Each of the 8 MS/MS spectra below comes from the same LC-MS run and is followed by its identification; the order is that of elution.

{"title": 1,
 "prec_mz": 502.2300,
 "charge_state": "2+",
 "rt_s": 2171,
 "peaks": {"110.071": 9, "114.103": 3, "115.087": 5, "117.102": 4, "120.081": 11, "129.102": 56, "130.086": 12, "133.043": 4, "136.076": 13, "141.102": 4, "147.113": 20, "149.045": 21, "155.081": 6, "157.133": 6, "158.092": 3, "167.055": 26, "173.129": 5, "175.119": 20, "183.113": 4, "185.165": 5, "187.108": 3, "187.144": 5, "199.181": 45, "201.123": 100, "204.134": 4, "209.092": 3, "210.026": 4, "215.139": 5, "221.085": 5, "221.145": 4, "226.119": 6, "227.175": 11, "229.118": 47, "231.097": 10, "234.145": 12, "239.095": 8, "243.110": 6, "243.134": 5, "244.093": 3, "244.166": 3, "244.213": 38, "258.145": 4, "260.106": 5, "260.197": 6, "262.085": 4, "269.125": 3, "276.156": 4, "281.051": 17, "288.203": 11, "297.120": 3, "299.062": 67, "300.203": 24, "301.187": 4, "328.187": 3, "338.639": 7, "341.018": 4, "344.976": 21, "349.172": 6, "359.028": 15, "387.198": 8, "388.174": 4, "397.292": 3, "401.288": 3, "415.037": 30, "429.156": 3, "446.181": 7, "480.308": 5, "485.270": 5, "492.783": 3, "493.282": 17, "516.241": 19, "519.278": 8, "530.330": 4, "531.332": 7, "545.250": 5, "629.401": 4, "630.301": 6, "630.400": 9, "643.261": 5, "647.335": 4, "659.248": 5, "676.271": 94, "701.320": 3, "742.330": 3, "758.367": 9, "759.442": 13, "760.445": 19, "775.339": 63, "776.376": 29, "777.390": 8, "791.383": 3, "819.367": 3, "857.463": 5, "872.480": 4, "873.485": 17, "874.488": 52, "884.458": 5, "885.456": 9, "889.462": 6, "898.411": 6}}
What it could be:
1) DIVC[Carbamidomethyl]PEDR (fairly high)
Peaks accounted for: 133.043 [C(cam) immonium] | 158.092 [y1-NH3] | 175.119 [y1] | 201.123 [a2] | 229.118 [b2] | 328.187 [b3] | 338.639 [y5^2] | 388.174 [y6^2] | 516.241 [y4] | 659.248 [y5-NH3] | 676.271 [y5] | 775.339 [y6]
Probably co-isolated: LIEQGLDSK [z=2] - 147.113 [y1] | 227.175 [b2] | 234.145 [y2] | 349.172 [y3] | 519.278 [y5] | 647.335 [y6] | 776.376 [y7] | 889.462 [y8]

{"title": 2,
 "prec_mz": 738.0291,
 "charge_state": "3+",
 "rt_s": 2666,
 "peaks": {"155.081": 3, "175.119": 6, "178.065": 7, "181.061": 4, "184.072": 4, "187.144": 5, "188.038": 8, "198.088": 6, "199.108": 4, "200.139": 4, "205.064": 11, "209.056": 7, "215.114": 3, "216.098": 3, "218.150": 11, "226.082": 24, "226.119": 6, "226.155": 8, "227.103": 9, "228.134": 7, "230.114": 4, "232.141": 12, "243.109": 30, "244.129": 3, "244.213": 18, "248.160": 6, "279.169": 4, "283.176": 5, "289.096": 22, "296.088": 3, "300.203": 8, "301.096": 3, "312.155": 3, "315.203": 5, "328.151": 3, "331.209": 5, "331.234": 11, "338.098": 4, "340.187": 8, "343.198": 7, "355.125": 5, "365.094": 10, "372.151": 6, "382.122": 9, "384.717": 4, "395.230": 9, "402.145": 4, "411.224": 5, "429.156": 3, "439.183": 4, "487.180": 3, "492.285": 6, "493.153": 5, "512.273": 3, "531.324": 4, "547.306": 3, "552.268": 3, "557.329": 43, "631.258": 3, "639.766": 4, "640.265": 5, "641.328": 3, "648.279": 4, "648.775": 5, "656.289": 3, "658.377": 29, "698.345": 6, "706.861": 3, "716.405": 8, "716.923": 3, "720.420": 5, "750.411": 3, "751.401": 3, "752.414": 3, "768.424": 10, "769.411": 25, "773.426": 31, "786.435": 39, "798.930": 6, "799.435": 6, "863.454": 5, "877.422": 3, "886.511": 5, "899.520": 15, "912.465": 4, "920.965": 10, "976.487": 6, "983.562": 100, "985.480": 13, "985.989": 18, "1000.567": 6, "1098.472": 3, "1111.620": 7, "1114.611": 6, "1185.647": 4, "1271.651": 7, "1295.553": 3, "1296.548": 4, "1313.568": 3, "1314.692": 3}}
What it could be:
1) NQEDEGPKEANTIQTPELAK (high)
Peaks accounted for: 200.139 [y2-H2O] | 215.114 [a2] | 218.150 [y2] | 226.082 [b2-NH3] | 243.109 [b2] | 279.169 [y5^2] | 283.176 [internal-GPK] | 328.151 [internal-TPE] | 331.234 [y3] | 340.187 [internal-PEL] | 343.198 [internal-TIQ] | 355.125 [b3-NH3] | 372.151 [b3] | 384.717 [y7-H2O^2] | 411.224 [internal-PELA] | 487.180 [b4] | 557.329 [y5] | 641.328 [internal-PKEANT] | 648.279 [b12-H2O^2] | 648.775 [b12-NH3^2] | 658.377 [y6] | 768.424 [y7-H2O] | 769.411 [y7-NH3] | 786.435 [y7] | 798.930 [y15^2] | 799.435 [y15^2 13C] | 863.454 [y16^2] | 899.520 [y8] | 920.965 [y17^2] | 976.487 [y18-H2O^2] | 985.480 [y18^2] | 985.989 [y18^2 13C] | 1000.567 [y9] | 1098.472 [b10] | 1114.611 [y10] | 1185.647 [y11] | 1295.553 [b12-H2O] | 1296.548 [b12-H2O 13C] | 1313.568 [b12] | 1314.692 [y12]

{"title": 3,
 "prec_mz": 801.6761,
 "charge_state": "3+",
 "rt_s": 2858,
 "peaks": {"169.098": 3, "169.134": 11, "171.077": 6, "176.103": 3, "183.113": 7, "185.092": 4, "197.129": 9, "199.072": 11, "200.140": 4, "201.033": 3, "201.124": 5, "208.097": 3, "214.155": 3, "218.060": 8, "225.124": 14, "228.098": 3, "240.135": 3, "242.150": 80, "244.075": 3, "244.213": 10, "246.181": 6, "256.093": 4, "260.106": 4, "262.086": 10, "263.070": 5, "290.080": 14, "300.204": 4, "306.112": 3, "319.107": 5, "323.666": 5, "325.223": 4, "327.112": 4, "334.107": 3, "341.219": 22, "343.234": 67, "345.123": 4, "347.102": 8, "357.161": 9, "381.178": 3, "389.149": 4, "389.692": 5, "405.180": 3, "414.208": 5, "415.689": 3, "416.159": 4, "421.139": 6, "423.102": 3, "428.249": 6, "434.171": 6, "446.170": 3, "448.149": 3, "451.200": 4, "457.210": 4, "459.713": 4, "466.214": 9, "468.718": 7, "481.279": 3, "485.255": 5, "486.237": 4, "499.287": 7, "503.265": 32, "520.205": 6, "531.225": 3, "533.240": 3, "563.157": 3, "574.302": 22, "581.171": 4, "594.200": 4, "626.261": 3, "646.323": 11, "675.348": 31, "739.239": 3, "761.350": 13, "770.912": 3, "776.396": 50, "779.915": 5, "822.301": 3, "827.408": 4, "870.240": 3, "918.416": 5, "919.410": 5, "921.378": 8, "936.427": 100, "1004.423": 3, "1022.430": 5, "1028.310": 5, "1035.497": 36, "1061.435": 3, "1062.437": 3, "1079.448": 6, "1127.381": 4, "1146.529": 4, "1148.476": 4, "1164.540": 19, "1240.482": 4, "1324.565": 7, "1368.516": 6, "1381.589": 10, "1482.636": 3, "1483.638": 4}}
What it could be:
1) IQVSAM[Oxidation]DC[Carbamidomethyl]TGC[Carbamidomethyl]EVC[Carbamidomethyl]TTAC[Carbamidomethyl]PVK (high)
Peaks accounted for: 169.134 [internal-PV-CO] | 197.129 [internal-PV] | 214.155 [a2] | 218.060 [internal-GC[Carbamidomethyl]] | 225.124 [b2-NH3] | 242.150 [b2] | 244.075 [internal-C[Carbamidomethyl]T-H2O] | 246.181 [y2] | 260.106 [internal-VC[Carbamidomethyl]] | 262.086 [internal-C[Carbamidomethyl]T] | 263.070 [internal-M[Oxidation]D] | 290.080 [internal-C[Carbamidomethyl]E] | 306.112 [internal-SAM[Oxidation]] | 319.107 [internal-C[Carbamidomethyl]TG] | 325.223 [y3-H2O] | 334.107 [internal-AM[Oxidation]D] | 341.219 [b3] | 343.234 [y3] | 347.102 [internal-GC[Carbamidomethyl]E] | 357.161 [internal-C[Carbamidomethyl]PV] | 389.149 [internal-C[Carbamidomethyl]EV] | 405.180 [internal-VSAM[Oxidation]] | 421.139 [internal-SAM[Oxidation]D] | 423.102 [internal-M[Oxidation]DC[Carbamidomethyl]] | 428.249 [b4] | 434.171 [internal-C[Carbamidomethyl]TTA] | 446.170 [internal-GC[Carbamidomethyl]EV] | 448.149 [internal-TGC[Carbamidomethyl]E] | 459.713 [y8-H2O^2] | 468.718 [y8^2] | 481.279 [b5-H2O] | 485.255 [y4-H2O] | 486.237 [y4-NH3] | 499.287 [b5] | 503.265 [y4] | 574.302 [y5] | 646.323 [b6] | 675.348 [y6] | 761.350 [b7] | 776.396 [y7] | 918.416 [y8-H2O] | 921.378 [b8] | 936.427 [y8] | 1004.423 [b9-H2O] | 1022.430 [b9] | 1035.497 [y9] | 1061.435 [b10-H2O] | 1062.437 [b10-H2O 13C] | 1079.448 [b10] | 1146.529 [y10-H2O] | 1164.540 [y10] | 1324.565 [y11] | 1368.516 [b12] | 1381.589 [y12] | 1482.636 [y13] | 1483.638 [y13 13C]

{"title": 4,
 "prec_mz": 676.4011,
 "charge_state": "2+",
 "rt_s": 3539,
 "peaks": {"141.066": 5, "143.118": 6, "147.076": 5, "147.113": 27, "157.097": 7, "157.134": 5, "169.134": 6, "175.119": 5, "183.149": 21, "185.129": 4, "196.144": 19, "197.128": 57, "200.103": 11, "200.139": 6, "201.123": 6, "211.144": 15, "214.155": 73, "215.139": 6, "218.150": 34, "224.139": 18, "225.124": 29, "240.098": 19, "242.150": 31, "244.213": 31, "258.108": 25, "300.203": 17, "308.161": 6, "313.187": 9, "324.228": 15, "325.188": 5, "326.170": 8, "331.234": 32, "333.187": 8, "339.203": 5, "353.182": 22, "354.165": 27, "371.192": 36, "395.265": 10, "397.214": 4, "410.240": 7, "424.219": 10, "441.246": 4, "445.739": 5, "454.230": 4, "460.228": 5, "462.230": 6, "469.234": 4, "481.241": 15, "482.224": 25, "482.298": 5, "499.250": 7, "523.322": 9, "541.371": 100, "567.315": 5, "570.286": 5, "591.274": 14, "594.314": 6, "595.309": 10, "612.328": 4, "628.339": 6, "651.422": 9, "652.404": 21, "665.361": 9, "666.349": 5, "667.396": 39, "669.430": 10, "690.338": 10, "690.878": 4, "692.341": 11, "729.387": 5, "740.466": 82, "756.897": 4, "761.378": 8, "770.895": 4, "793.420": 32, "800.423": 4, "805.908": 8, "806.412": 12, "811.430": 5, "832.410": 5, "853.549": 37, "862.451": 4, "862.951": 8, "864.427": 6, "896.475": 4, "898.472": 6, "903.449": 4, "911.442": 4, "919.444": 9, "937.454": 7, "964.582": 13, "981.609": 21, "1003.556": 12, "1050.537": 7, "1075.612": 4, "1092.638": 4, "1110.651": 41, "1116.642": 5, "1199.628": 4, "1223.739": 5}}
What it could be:
1) QLEQIAQPILAK (high)
Peaks accounted for: 147.113 [y1] | 157.134 [internal-IA-CO] | 183.149 [internal-PI-CO] | 185.129 [internal-IA] | 200.103 [internal-AQ] | 200.139 [y2-H2O] | 201.123 [y2-NH3] | 211.144 [internal-PI] | 214.155 [a2] | 218.150 [y2] | 224.139 [b2-H2O] | 225.124 [b2-NH3] | 240.098 [internal-EQ-H2O] | 242.150 [b2] | 258.108 [internal-EQ] | 313.187 [internal-QIA] | 324.228 [internal-PIL] | 331.234 [y3] | 339.203 [internal-QPI] | 353.182 [b3-H2O] | 354.165 [b3-NH3] | 371.192 [b3] | 395.265 [internal-PILA] | 410.240 [internal-IAQP] | 441.246 [internal-QIAQ] | 481.241 [b4-H2O] | 482.224 [b4-NH3] | 499.250 [b4] | 541.371 [y5] | 595.309 [b5-NH3] | 652.404 [y6-NH3] | 665.361 [b6-H2O] | 666.349 [b6-NH3] | 667.396 [precursor-H2O^2] | 669.430 [y6] | 740.466 [y7] | 793.420 [b7-H2O] | 811.430 [b7] | 853.549 [y8] | 964.582 [y9-NH3] | 981.609 [y9] | 1003.556 [b9-H2O] | 1092.638 [y10-H2O] | 1110.651 [y10] | 1116.642 [b10-H2O] | 1223.739 [y11]
Probably co-isolated: LM[Oxidation]NHPGVATILATGGNAM[Oxidation]VK [z=3] - 692.341 [y7] | 864.427 [y9] | 937.454 [b9] | 1050.537 [b10]

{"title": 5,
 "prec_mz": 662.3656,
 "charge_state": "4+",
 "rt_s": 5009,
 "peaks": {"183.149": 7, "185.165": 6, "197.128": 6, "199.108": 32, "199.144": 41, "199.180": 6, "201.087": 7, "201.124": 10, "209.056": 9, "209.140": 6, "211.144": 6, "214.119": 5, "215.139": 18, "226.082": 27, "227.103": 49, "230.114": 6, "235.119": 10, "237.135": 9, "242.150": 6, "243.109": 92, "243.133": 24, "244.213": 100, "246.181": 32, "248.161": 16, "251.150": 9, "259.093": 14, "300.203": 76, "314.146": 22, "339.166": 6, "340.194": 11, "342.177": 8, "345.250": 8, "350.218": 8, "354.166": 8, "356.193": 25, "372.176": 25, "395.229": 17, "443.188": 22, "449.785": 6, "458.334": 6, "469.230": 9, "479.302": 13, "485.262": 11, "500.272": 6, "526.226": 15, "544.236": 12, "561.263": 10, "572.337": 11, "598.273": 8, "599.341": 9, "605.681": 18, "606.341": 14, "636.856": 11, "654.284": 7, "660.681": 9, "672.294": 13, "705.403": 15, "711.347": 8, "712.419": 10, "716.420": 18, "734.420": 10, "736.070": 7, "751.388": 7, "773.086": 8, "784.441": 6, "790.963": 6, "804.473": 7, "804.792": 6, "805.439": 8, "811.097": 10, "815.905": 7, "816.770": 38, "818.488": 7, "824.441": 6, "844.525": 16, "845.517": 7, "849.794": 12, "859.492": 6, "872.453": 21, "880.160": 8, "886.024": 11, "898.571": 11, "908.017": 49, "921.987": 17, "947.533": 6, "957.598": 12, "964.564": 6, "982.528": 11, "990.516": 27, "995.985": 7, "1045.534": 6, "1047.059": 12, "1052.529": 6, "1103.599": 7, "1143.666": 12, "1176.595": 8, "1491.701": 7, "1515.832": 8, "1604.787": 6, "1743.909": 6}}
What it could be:
1) VVNQLLHVLENDEGELKEELVVK (high)
Peaks accounted for: 199.144 [b2] | 246.181 [y2] | 342.177 [internal-VNQ] | 345.250 [y3] | 350.218 [internal-LHV] | 354.166 [internal-EEL-H2O] | 356.193 [internal-NQL] | 372.176 [internal-EEL] | 458.334 [y4] | 479.302 [y8^2] | 500.272 [internal-ELKE] | 572.337 [y10^2] | 636.856 [y11^2] | 660.681 [y17^3] | 716.420 [y6] | 736.070 [y19^3] | 751.388 [y13^2] | 804.473 [b7] | 815.905 [y14^2] | 816.770 [y21^3] | 849.794 [y22^3] | 872.453 [y15^2] | 921.987 [y16^2] | 957.598 [y8] | 990.516 [y17^2] | 1047.059 [y18^2] | 1103.599 [y19^2] | 1143.666 [y10] | 1743.909 [y15]

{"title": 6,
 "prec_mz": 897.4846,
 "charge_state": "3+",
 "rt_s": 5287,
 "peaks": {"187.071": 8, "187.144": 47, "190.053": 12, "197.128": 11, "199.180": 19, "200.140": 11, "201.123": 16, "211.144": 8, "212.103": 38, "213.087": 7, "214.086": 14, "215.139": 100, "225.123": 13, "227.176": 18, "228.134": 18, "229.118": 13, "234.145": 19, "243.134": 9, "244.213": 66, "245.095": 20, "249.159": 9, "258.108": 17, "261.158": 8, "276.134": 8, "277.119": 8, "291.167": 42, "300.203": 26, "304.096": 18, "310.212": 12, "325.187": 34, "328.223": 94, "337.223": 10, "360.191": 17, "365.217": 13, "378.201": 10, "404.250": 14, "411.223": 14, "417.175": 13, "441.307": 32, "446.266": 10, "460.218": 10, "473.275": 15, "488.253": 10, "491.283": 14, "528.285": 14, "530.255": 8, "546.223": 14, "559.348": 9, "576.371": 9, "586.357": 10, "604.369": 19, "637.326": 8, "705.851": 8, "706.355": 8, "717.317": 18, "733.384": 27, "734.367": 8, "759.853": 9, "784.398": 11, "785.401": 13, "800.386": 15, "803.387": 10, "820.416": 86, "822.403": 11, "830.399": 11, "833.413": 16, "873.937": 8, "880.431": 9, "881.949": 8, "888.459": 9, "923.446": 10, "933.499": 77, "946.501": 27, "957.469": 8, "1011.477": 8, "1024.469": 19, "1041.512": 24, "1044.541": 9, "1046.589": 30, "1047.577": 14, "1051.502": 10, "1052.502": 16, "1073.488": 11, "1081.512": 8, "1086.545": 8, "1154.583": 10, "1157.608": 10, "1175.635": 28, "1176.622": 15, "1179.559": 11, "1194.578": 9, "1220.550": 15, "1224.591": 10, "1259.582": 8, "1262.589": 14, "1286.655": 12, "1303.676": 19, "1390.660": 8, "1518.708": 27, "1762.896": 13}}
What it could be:
1) TLLLYPNLPTNFQEIISNNTIGSK (high)
Peaks accounted for: 187.144 [a2] | 197.128 [b2-H2O] | 199.180 [internal-LL-CO] | 200.140 [internal-NL-CO] | 201.123 [internal-IS] | 211.144 [internal-LP] | 212.103 [internal-PN] | 215.139 [b2] | 225.123 [internal-EI-H2O] | 227.176 [internal-LL] | 228.134 [internal-NL] | 234.145 [y2] | 243.134 [internal-EI] | 258.108 [internal-QE] | 276.134 [internal-FQ] | 291.167 [y3] | 310.212 [b3-H2O] | 325.187 [internal-PNL] | 328.223 [b3] | 404.250 [y4] | 417.175 [internal-SNNT] | 441.307 [b4] | 460.218 [internal-PTNF] | 488.253 [internal-LYPN] | 586.357 [b5-H2O] | 604.369 [b5] | 637.326 [internal-PNLPTN] | 717.317 [internal-PTNFQE] | 733.384 [y7] | 803.387 [y8-NH3] | 820.416 [y8] | 881.949 [y16^2] | 933.499 [y9] | 1046.589 [y10] | 1157.608 [y11-H2O] | 1175.635 [y11] | 1286.655 [y12-NH3] | 1303.676 [y12] | 1762.896 [y16]

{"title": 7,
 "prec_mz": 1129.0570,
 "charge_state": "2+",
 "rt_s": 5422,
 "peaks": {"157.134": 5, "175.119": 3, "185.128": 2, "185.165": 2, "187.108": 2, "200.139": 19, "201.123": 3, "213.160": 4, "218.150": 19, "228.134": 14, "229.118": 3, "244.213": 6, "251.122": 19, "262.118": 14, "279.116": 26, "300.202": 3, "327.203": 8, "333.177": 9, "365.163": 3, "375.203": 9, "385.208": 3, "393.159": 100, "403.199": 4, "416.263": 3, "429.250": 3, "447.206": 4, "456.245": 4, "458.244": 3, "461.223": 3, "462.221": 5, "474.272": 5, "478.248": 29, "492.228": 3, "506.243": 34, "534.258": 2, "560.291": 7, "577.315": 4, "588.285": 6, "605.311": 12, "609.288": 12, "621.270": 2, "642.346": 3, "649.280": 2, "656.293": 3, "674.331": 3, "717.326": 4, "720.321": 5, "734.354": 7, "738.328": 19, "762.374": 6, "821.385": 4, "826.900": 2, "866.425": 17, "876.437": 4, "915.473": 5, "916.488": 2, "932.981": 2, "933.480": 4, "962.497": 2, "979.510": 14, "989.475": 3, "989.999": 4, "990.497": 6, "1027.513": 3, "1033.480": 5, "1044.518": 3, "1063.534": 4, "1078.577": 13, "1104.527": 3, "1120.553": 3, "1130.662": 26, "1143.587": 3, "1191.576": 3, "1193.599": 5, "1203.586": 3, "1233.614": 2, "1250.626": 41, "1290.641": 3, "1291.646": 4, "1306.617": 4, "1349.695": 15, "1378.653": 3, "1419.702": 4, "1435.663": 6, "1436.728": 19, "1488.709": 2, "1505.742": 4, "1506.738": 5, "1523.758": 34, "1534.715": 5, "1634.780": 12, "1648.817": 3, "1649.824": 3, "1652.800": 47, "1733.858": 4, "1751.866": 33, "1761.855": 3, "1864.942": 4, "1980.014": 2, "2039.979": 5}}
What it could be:
1) MFNIVESSVGDVLKEFEDAK (high)
Peaks accounted for: 185.165 [internal-IV-CO] | 187.108 [internal-SV] | 200.139 [y2-H2O] | 201.123 [y2-NH3] | 213.160 [internal-IV] | 218.150 [y2] | 228.134 [internal-NI] | 229.118 [internal-VE] | 251.122 [a2] | 262.118 [internal-FN] | 279.116 [b2] | 327.203 [internal-NIV] | 333.177 [y3] | 365.163 [a3] | 375.203 [internal-FNI] | 385.208 [internal-GDVL] | 393.159 [b3] | 456.245 [internal-NIVE] | 462.221 [y4] | 474.272 [internal-FNIV] | 478.248 [a4] | 506.243 [b4] | 534.258 [internal-KEFE] | 577.315 [a5] | 588.285 [b5-NH3] | 605.311 [b5] | 609.288 [y5] | 717.326 [b6-NH3] | 720.321 [y6-H2O] | 734.354 [b6] | 738.328 [y6] | 821.385 [b7] | 826.900 [y15^2] | 866.425 [y7] | 876.437 [y16^2] | 932.981 [y17^2] | 933.480 [y17^2 13C] | 979.510 [y8] | 989.475 [b9-H2O] | 989.999 [y18^2] | 990.497 [y18^2 13C] | 1063.534 [y19^2] | 1078.577 [y9] | 1193.599 [y10] | 1250.626 [y11] | 1349.695 [y12] | 1419.702 [y13-NH3] | 1436.728 [y13] | 1505.742 [y14-H2O] | 1506.738 [y14-NH3] | 1523.758 [y14] | 1634.780 [y15-H2O] | 1648.817 [b15] | 1649.824 [b15 13C] | 1652.800 [y15] | 1733.858 [y16-H2O] | 1751.866 [y16] | 1864.942 [y17] | 2039.979 [b18]

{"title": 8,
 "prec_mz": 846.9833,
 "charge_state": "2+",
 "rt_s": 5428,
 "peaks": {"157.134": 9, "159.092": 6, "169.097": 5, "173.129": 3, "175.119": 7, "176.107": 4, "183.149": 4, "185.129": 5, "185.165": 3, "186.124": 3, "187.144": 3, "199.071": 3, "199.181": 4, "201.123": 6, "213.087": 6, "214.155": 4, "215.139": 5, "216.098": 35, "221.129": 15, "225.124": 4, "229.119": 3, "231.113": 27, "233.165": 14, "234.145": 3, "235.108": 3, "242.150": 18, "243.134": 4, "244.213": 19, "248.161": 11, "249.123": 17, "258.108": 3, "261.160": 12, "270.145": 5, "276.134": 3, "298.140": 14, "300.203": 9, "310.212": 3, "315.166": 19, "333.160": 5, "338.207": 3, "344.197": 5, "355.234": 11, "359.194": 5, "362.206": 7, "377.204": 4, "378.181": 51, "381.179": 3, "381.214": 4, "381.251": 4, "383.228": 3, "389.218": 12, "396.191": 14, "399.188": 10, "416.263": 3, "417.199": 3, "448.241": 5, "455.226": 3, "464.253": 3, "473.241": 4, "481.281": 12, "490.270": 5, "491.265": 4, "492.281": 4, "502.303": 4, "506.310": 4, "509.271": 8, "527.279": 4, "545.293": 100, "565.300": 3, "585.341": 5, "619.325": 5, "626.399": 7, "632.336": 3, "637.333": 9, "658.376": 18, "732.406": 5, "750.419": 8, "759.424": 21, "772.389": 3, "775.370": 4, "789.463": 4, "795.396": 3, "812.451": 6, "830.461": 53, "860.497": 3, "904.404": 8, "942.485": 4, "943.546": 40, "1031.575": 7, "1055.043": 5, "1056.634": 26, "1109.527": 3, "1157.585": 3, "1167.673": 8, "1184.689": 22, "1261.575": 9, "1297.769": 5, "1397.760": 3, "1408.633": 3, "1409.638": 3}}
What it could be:
1) FTFIQLIATLPAETK (high)
Peaks accounted for: 157.134 [internal-IA-CO] | 169.097 [internal-PA] | 185.129 [internal-IA] | 187.144 [internal-TL-CO] | 214.155 [internal-IQ-CO] | 215.139 [internal-TL] | 221.129 [a2] | 231.113 [b2-H2O] | 233.165 [internal-FI-CO] | 242.150 [internal-IQ] | 248.161 [y2] | 249.123 [b2] | 261.160 [internal-FI] | 298.140 [internal-PAE] | 344.197 [internal-TFI-H2O] | 355.234 [internal-IQL] | 359.194 [y3-H2O] | 362.206 [internal-TFI] | 377.204 [y3] | 378.181 [b3-H2O] | 383.228 [internal-ATLP] | 389.218 [internal-FIQ] | 396.191 [b3] | 399.188 [internal-PAET] | 448.241 [y4] | 481.281 [a4] | 491.265 [b4-H2O] | 502.303 [internal-FIQL] | 509.271 [b4] | 527.279 [y5-H2O] | 545.293 [y5] | 619.325 [b5-H2O] | 637.333 [b5] | 658.376 [y6] | 732.406 [b6-H2O] | 750.419 [b6] | 759.424 [y7] | 812.451 [y8-H2O] | 830.461 [y8] | 943.546 [y9] | 1056.634 [y10] | 1184.689 [y11] | 1297.769 [y12]

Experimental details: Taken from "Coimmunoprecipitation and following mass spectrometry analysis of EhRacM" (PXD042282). The biological material was derived from Entamoeba histolytica HM-1:IMSS. Enzyme: trypsin. What were the spectra measured on? Orbitrap Fusion Lumos.